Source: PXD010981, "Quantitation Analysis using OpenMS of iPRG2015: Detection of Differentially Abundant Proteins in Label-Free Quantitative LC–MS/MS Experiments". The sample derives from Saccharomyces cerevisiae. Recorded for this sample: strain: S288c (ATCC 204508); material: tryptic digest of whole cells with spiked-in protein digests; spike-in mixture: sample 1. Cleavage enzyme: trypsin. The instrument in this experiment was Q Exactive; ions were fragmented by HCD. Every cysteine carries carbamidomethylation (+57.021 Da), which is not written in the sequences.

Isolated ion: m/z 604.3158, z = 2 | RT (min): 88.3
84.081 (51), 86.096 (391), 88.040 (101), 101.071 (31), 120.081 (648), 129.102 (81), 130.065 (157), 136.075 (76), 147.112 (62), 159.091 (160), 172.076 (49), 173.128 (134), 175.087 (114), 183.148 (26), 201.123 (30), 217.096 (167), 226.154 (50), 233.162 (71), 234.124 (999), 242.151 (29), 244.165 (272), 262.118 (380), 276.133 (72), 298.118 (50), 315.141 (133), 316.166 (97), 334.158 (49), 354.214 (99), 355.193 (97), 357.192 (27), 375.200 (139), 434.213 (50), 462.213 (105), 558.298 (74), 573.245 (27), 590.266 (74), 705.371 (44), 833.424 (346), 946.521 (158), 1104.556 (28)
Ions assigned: [(84.081, "Imm-K-NH3"), (86.096, "Imm-L/I"), (101.071, "Imm-Q"), (120.081, "Imm-F"), (129.102, "y1-H2O"), (147.112, "y1"), (159.091, "Imm-W"), (226.154, "y2-H2O"), (234.124, "a2"), (242.151, "internal IGA"), (244.165, "y2"), (262.118, "b2"), (276.133, "internal GAF"), (354.214, "y3-H2O"), (355.193, "y3-NH3"), (357.192, "b3-H2O"), (375.200, "b3"), (462.213, "internal FWQ"), (558.298, "y4"), (705.371, "y5"), (833.424, "y7"), (946.521, "y8")]
Match: NFIGAFWQPK (prob. 99%)
Precursor error: -1.3 ppm | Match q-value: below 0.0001 | From protein: Pentafunctional AROM polypeptide (ARO1, P08566) | Protein's organism: Saccharomyces cerevisiae | Order not shown by the fragments: N1-F2, G4-A5, W7-Q8